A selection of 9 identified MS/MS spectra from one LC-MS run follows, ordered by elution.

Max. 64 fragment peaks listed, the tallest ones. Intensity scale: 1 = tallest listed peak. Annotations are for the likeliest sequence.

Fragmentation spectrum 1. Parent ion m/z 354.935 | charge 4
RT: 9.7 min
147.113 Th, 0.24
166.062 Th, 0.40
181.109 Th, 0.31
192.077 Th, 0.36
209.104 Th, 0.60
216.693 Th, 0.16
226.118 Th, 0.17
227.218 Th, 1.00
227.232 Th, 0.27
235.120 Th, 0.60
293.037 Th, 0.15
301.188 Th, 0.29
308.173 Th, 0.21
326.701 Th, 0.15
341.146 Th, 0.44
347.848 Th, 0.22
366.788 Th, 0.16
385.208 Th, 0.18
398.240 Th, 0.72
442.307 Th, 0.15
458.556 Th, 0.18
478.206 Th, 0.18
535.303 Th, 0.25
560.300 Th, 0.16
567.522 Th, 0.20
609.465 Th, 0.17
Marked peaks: 398.240 -> y4, 341.146 -> internal-PQD, 301.188 -> y3, 535.303 -> y5, 147.113 -> y1, 308.173 -> b3, 385.208 -> y7++, 478.206 -> internal-HPQD
Peptide call: VAHPQDPHHPPGK (95%)

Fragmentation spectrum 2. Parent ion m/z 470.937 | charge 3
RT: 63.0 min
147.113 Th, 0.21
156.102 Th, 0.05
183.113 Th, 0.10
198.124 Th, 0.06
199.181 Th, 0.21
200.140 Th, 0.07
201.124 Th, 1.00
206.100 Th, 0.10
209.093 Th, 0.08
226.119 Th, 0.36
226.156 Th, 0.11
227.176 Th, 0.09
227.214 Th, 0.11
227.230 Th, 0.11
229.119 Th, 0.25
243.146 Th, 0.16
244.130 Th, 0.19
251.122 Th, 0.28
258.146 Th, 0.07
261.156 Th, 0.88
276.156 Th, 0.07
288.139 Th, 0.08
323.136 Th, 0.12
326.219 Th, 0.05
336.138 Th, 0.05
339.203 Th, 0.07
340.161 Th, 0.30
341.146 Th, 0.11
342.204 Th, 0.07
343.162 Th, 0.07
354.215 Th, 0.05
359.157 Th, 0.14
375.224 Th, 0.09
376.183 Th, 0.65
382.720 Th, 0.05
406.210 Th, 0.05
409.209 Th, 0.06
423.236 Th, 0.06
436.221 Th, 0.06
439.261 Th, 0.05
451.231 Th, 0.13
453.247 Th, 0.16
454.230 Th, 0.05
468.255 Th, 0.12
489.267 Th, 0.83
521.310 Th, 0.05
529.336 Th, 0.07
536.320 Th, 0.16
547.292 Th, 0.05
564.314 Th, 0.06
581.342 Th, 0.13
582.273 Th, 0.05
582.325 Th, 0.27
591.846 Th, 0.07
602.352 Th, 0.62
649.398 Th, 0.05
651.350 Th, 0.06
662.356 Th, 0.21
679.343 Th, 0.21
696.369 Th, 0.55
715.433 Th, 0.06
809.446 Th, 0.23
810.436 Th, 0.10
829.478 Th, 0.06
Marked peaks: 201.124 -> a2, 261.156 -> y2, 489.267 -> y4, 376.183 -> y3, 602.352 -> y5, 696.369 -> b6, 226.119 -> internal-PQ, 340.161 -> internal-PQN, 582.325 -> b5, 229.119 -> b2, 809.446 -> b7, 679.343 -> b6-NH3, 199.181 -> internal-LL-CO, 147.113 -> y1, 244.130 -> y2-NH3, 243.146 -> y2-H2O, 453.247 -> internal-PQNL, 359.157 -> y3-NH3, 468.255 -> internal-KPQN, 226.156 -> internal-KP, 227.176 -> internal-LL, 591.846 -> y10++, 339.203 -> b3-H2O, 342.204 -> internal-LID, 343.162 -> internal-IDN, 564.314 -> b5-H2O, 198.124 -> internal-PQ-CO, 715.433 -> y6, 829.478 -> y7, 354.215 -> internal-KPQ
Peptide call: DLKPQNLLIDNK (98%)

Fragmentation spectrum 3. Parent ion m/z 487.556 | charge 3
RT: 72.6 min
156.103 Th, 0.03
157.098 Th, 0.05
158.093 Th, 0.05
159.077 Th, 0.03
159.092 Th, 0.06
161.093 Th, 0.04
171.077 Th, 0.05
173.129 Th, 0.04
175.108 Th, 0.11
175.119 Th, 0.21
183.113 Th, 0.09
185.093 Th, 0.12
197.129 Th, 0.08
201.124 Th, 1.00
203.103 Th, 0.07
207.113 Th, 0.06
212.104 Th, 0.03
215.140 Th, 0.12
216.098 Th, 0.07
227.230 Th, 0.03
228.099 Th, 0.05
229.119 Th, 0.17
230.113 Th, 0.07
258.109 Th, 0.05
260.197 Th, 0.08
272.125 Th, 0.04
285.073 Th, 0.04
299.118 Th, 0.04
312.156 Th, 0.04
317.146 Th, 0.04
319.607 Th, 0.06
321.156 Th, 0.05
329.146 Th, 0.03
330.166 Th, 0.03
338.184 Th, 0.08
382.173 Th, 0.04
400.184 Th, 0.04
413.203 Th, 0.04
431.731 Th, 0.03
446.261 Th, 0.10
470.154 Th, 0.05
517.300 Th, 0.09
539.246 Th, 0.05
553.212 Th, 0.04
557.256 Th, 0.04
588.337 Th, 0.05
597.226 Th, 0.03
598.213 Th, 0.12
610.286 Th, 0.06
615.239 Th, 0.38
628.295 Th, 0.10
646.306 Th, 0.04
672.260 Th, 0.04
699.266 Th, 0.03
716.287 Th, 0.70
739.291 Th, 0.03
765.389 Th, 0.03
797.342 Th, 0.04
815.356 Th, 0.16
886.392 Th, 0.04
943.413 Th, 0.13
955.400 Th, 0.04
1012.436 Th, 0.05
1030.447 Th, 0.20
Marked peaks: 201.124 -> a2, 716.287 -> y5, 615.239 -> y4, 175.119 -> y1, 1030.447 -> y9, 229.119 -> b2, 815.356 -> y6, 943.413 -> y8, 215.140 -> internal-LT, 185.093 -> internal-TT-H2O, 598.213 -> y4-NH3, 175.108 -> internal-TT-CO, 628.295 -> b7-H2O, 197.129 -> internal-LT-H2O, 338.184 -> y2, 203.103 -> internal-TT, 216.098 -> internal-SGA, 230.113 -> internal-TQ, 470.154 -> y3-NH3, 158.093 -> y1-NH3, 1012.436 -> y9-H2O, 321.156 -> y2-NH3, 646.306 -> b7, 317.146 -> internal-TSGA, 886.392 -> y7, 557.256 -> b6-H2O, 312.156 -> b3-H2O, 797.342 -> y6-H2O, 413.203 -> b4-H2O, 597.226 -> y4-H2O, 330.166 -> b3, 212.104 -> internal-TQ-H2O, 699.266 -> y5-NH3
Peptide call: DLTTSGAVTQC[+45.9877]YR (90%)

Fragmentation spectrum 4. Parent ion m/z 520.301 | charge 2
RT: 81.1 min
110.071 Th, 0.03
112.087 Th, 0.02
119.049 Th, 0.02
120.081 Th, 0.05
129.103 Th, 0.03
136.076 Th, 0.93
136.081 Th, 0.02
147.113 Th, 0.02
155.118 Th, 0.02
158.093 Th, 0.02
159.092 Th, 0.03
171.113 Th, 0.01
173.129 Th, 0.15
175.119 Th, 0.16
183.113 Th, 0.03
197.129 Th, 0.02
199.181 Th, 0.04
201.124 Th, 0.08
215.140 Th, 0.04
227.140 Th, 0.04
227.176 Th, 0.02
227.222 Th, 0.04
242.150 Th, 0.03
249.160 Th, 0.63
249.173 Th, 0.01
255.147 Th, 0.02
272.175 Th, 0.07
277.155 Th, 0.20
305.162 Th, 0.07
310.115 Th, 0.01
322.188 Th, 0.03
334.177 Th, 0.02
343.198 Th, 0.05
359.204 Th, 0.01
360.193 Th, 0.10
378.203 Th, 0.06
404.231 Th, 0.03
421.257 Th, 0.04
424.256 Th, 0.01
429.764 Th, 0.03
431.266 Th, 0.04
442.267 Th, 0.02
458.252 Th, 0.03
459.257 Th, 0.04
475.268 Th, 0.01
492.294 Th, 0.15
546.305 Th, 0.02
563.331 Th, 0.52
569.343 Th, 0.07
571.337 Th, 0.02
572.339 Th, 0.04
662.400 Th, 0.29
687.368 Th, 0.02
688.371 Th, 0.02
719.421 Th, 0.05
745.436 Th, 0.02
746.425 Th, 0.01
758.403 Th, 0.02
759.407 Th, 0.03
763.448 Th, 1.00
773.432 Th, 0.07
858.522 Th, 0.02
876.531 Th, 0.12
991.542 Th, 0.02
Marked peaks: 763.448 -> y7, 136.076 -> imm(Y), 249.160 -> a2, 563.331 -> y5, 662.400 -> y6, 277.155 -> b2, 175.119 -> y1, 492.294 -> y4, 173.129 -> internal-TV-CO, 876.531 -> y8, 360.193 -> b3-H2O, 201.124 -> internal-TV, 305.162 -> y2-NH3, 378.203 -> b3, 120.081 -> imm(F), 343.198 -> internal-TVAA, 215.140 -> internal-LT, 421.257 -> y3, 459.257 -> b4-H2O, 322.188 -> y2, 183.113 -> internal-TV-H2O, 242.150 -> internal-VAA, 429.764 -> y8-H2O++, 404.231 -> y3-NH3, 745.436 -> y7-H2O, 197.129 -> internal-LT-H2O, 158.093 -> y1-NH3, 858.522 -> y8-H2O, 546.305 -> y5-NH3, 112.087 -> imm(R-NH3), 475.268 -> y4-NH3, 171.113 -> internal-VA, 746.425 -> y7-NH3
Peptide call: YLTVAAVFR (99%)

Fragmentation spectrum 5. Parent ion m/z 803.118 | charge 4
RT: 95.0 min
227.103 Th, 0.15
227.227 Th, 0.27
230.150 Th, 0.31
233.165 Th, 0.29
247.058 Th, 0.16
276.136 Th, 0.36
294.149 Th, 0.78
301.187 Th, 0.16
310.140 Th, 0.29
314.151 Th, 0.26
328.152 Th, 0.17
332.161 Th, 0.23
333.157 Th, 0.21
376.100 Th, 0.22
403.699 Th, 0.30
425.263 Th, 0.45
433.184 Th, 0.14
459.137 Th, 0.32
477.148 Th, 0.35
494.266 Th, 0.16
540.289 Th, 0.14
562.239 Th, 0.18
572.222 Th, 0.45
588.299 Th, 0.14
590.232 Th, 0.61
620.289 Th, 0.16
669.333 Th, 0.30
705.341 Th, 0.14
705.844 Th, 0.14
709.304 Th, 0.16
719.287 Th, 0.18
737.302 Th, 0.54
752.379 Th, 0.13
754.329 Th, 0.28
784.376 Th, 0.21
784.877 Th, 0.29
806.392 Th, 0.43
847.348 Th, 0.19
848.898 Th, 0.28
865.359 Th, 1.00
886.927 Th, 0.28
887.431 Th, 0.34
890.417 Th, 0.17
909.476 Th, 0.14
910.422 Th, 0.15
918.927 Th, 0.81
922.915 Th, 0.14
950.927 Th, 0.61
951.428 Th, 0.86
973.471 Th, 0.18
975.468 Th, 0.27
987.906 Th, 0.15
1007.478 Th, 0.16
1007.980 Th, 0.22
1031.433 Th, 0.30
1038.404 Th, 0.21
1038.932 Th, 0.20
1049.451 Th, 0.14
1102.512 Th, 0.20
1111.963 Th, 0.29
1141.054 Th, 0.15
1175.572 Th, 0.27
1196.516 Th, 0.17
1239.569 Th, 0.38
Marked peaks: 865.359 -> b7, 951.428 -> y17++ M+1, 918.927 -> y17-CH4SO++, 294.149 -> y2, 950.927 -> y17++, 590.232 -> b5, 737.302 -> b6, 572.222 -> b5-H2O, 1239.569 -> y10, 276.136 -> y2-H2O, 477.148 -> b4, 459.137 -> b4-H2O, 230.150 -> y2-CH4SO, 1031.433 -> b9-H2O, 784.877 -> y14++ M+1, 310.140 -> internal-PET-H2O, 848.898 -> y15++, 975.468 -> y18-CH4SO++, 1175.572 -> y10-CH4SO, 314.151 -> internal-PSF-H2O, 332.161 -> internal-PSF, 1007.980 -> y18++ M+1, 376.100 -> b3, 784.376 -> y14++, 1102.512 -> y9, 847.348 -> b7-H2O, 562.239 -> a5, 973.471 -> y8, 719.287 -> b6-H2O, 1196.516 -> b10, 328.152 -> internal-PET, 620.289 -> y10++, 709.304 -> a6, 494.266 -> y4, 247.058 -> b2, 1007.478 -> y18++, 227.103 -> internal-PE, 1049.451 -> b9, 909.476 -> y8-CH4SO, 705.844 -> y12++ M+1, 705.341 -> y12++, 752.379 -> y14-CH4SO++
Peptide call: C[+45.9877]PETLFQPSFIGM[+15.9949]ESAGIHETTYNSIM[+15.9949]K (90%)

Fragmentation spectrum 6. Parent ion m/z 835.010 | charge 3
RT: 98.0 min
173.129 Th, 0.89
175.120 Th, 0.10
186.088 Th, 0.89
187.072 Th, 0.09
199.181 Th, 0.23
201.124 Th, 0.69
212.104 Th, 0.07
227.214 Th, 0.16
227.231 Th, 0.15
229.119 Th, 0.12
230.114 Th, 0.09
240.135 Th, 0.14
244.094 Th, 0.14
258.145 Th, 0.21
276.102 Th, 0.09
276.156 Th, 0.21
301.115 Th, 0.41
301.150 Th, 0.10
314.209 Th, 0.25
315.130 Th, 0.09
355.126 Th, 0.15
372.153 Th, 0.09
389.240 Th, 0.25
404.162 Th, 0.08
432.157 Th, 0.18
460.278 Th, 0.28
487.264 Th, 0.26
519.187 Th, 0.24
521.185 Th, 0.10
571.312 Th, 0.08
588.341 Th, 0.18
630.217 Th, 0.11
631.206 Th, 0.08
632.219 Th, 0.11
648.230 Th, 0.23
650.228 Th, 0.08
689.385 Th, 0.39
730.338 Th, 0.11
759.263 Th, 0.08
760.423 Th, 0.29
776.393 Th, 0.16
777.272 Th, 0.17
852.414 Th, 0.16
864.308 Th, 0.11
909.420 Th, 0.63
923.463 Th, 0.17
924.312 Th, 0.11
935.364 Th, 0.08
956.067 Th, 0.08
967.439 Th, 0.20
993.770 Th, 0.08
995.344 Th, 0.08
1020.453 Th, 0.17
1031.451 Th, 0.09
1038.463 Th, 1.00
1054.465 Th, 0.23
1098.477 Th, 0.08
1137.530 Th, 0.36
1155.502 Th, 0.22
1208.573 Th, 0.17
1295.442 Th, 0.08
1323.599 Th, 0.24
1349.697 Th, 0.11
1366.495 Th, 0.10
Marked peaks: 1038.463 -> y9, 186.088 -> b2, 201.124 -> internal-VE-CO, 909.420 -> y8, 301.115 -> b3, 689.385 -> y6, 1137.530 -> y10, 760.423 -> y7, 460.278 -> y4, 389.240 -> y3, 519.187 -> b5, 1323.599 -> y12, 648.230 -> b6, 258.145 -> y2-H2O, 276.156 -> y2, 588.341 -> y5, 432.157 -> b4, 1020.453 -> y9-H2O, 777.272 -> b7, 1208.573 -> y11, 244.094 -> internal-QD, 229.119 -> internal-VE, 924.312 -> b8, 630.217 -> b6-H2O, 301.150 -> internal-ATQ, 1366.495 -> b12, 187.072 -> internal-AD, 372.153 -> internal-QQD, 276.102 -> internal-M[+15.9949]Q, 230.114 -> internal-TQ, 315.130 -> internal-QDA, 759.263 -> b7-H2O, 631.206 -> b6-NH3, 404.162 -> a4, 571.312 -> y5-NH3, 212.104 -> internal-TQ-H2O
Peptide call: NADMSEEM[+15.9949]QQDAVEC[+45.9877]ATQALEK (90%)

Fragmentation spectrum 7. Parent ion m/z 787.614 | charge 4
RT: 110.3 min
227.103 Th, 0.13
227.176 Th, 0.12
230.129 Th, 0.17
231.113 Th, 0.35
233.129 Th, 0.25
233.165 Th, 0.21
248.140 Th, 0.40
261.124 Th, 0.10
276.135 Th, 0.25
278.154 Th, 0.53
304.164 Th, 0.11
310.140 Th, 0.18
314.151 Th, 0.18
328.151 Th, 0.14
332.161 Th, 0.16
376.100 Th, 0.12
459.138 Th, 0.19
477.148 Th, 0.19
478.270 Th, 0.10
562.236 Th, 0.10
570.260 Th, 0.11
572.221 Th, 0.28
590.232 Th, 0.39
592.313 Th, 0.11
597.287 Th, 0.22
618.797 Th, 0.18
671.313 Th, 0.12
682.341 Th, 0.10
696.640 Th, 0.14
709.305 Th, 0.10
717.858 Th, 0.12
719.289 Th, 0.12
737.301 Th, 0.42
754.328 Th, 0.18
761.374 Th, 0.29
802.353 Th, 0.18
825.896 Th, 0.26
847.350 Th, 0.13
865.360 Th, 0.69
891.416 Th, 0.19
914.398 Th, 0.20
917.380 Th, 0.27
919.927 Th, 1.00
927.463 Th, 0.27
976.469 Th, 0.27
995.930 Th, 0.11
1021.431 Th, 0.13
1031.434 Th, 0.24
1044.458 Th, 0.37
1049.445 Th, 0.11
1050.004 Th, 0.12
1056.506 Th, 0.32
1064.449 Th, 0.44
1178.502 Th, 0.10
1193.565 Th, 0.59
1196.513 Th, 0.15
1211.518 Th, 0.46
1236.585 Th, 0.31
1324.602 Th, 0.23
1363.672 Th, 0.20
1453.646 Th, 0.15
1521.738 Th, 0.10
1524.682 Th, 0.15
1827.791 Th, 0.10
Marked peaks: 919.927 -> y17++, 865.360 -> b7, 1193.565 -> y10, 278.154 -> y2, 737.301 -> b6, 248.140 -> internal-FQ-CO, 590.232 -> b5, 1056.506 -> y9, 761.374 -> y14++, 572.221 -> b5-H2O, 927.463 -> y8, 976.469 -> y18++, 825.896 -> y15++, 276.135 -> internal-FQ, 1031.434 -> b9-H2O, 597.287 -> y10++, 1363.672 -> y12, 477.148 -> b4, 891.416 -> y16++, 459.138 -> b4-H2O, 314.151 -> internal-PSF-H2O, 310.140 -> internal-PET-H2O, 332.161 -> internal-PSF, 1196.513 -> b10, 328.151 -> internal-PET, 227.103 -> internal-PE, 847.350 -> b7-H2O, 376.100 -> b3, 717.858 -> y13++, 719.289 -> b6-H2O, 1050.004 -> y19++, 1049.445 -> b9, 592.313 -> y5, 261.124 -> y2-NH3, 478.270 -> y4, 1521.738 -> y14, 1178.502 -> b10-H2O, 682.341 -> y12++, 562.236 -> a5, 709.305 -> a6
Peptide call: C[+45.9877]PETLFQPSFIGMESAGIHETAYNSIMK (90%)

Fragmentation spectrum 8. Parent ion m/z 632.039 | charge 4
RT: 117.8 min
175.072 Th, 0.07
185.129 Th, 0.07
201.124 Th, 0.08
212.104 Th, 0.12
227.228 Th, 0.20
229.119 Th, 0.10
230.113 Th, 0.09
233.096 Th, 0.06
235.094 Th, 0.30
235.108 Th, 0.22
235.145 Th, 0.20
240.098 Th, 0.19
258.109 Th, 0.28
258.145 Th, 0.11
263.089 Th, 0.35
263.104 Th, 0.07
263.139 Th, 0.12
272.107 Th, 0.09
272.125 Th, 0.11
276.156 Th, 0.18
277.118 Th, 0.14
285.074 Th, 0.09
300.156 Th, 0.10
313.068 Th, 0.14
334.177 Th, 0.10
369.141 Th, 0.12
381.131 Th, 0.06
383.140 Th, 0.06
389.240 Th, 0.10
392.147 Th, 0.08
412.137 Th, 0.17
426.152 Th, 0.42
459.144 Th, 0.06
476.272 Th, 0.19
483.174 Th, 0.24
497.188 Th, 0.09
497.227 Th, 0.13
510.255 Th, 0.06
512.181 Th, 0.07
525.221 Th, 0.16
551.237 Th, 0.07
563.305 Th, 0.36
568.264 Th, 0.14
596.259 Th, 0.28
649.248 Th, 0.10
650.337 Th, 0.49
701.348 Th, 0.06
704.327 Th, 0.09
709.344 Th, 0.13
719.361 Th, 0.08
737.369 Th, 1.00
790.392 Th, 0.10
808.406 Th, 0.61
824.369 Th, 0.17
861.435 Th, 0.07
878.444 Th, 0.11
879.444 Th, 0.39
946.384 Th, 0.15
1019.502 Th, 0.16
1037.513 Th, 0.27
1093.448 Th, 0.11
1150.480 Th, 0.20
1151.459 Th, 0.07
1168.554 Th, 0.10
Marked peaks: 737.369 -> y7, 808.406 -> y8, 650.337 -> y6, 426.152 -> b3, 879.444 -> y9, 563.305 -> y5, 263.089 -> b2, 235.094 -> a2, 596.259 -> b5, 258.109 -> internal-EQ, 1037.513 -> y11, 483.174 -> internal-C[+45.9877]YVA, 235.108 -> internal-DF-CO, 235.145 -> internal-YV-CO, 240.098 -> internal-EQ-H2O, 476.272 -> y4, 276.156 -> y2, 412.137 -> internal-C[+45.9877]YV, 824.369 -> b7, 525.221 -> b4, 1019.502 -> y11-H2O, 568.264 -> a5, 277.118 -> internal-FE, 313.068 -> internal-C[+45.9877]Y, 709.344 -> b6, 497.227 -> a4, 263.139 -> internal-YV, 212.104 -> internal-GTA-H2O, 258.145 -> y2-H2O, 300.156 -> internal-ALD, 790.392 -> y8-H2O, 229.119 -> internal-LD, 389.240 -> y3, 1168.554 -> y12, 334.177 -> internal-YVA, 704.327 -> y14-H2O++, 230.113 -> internal-GTA, 285.074 -> internal-C[+45.9877]Y-CO, 719.361 -> y7-H2O, 201.124 -> internal-SL, 392.147 -> internal-DFE, 175.072 -> internal-SS, 185.129 -> internal-AL, 263.104 -> internal-DF, 861.435 -> y9-H2O, 510.255 -> y11-H2O++
Peptide call: LC[+45.9877]YVALDFEQEMGTAASSSSLEK (90%)

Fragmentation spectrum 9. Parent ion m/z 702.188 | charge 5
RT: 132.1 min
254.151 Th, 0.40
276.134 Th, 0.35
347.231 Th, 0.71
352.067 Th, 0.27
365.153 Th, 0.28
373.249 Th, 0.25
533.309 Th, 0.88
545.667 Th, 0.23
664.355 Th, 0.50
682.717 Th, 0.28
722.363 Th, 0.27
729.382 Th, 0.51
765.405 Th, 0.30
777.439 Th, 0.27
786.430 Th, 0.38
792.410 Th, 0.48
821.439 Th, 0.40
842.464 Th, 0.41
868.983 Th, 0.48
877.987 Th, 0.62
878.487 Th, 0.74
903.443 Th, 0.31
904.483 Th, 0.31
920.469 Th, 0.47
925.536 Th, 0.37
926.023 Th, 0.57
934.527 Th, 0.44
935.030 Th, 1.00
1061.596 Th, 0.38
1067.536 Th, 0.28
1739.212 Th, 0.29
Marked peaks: 533.309 -> y4, 878.487 -> b16++ M+1, 347.231 -> y3, 877.987 -> b16++, 926.023 -> b17-NH3++, 664.355 -> y5, 868.983 -> b16-H2O++, 792.410 -> y6, 920.469 -> y7, 934.527 -> b17++, 1061.596 -> b20-NH3++, 276.134 -> internal-FQ, 903.443 -> y7-NH3, 1067.536 -> y8
Peptide call: IIAPPERKYSVWIGGSILASLSTFQQMWISK (90%)

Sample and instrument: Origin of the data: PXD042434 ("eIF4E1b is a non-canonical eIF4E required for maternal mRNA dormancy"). The origin of the sample is Danio rerio. The study asks how the germline-specific cap-binding protein eIF4E1b stores and represses maternal mRNAs in zebrafish. Interaction partners were identified by anti-GFP immunoprecipitation with mass spectrometry from oocytes and embryos expressing GFP-tagged eIF4E1b or eIF4E1c, with wild-type lysates as bead controls. TMT proteomics of embryo stages and proteomics of mutant gonads were also performed. enzyme=trypsin. Fragmented by HCD.